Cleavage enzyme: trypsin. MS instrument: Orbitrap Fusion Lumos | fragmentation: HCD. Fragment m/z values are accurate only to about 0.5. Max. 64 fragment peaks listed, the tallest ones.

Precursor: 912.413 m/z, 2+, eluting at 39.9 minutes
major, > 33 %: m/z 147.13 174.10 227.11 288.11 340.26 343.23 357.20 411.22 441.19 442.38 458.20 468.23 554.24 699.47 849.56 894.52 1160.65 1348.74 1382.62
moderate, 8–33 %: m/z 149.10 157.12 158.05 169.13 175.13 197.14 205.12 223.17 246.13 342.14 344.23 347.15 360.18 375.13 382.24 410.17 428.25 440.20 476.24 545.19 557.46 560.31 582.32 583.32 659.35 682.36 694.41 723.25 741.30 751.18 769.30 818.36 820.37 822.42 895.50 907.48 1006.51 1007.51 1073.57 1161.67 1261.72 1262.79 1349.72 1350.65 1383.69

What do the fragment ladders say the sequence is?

With a charge of 2+, the precursor at m/z 912.413 amounts to 1822.811 Da as a neutral molecule.

The y series is read from the C-terminus and starts from water plus a proton (19.018):
y1 147.13: +128.11 = K/Q
y2 246.13: +99.00 = V
y3 343.23: +97.10 = P
y4 442.38: +99.15 = V
y5 557.46: +115.08 = D
y6 694.41: +136.95 = H
y(n) 1073.57: +379.16 = a gap that this step does not resolve
y(n) 1160.65: +87.08 = S
y(n) 1261.72: +101.07 = T
y(n) 1348.74: +87.02 = S
Mass difference, last y ion to MH+: 475.08 = a gap that this step does not resolve

We read the b series from the N-terminus, starting from a proton (1.007):
b(n) 174.10: +173.09 = a gap that this step does not resolve
b(n) 288.11: +114.01 = N
b(n) 375.13: +87.02 = S
b(n) 476.24: +101.11 = T
b(n) 1382.62: +906.38 = a gap that this step does not resolve

These singly charged ions give only part of the sequence: [gap 173.09]NSTSTS[gap 379.16]HDVPV(K/Q).

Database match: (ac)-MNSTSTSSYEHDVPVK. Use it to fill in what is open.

Gap 173.09 -> (ac)-M (173.051)
Gap 379.16 -> SYE (379.138)
The whole peptide comes to 1822.804 Da, against 1822.811 measured.

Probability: 99%
Identified fragments: y3 343.23; b3-H2O 357.20; y12 1348.74; b2 288.11; b4-H2O 458.20; b1 174.10; y10 1160.65; b12 1382.62; y1 147.13; y4 442.38; y11 1261.72; b3 375.13; y12 13C 1349.72; y2 246.13; a7 723.25; b12 13C 1383.69; b5-H2O 545.19; y6 694.41; a3 347.15; y9 1073.57; y10 13C 1161.67; b4 476.24; b8-H2O 820.37; y11 13C 1262.79; y5 557.46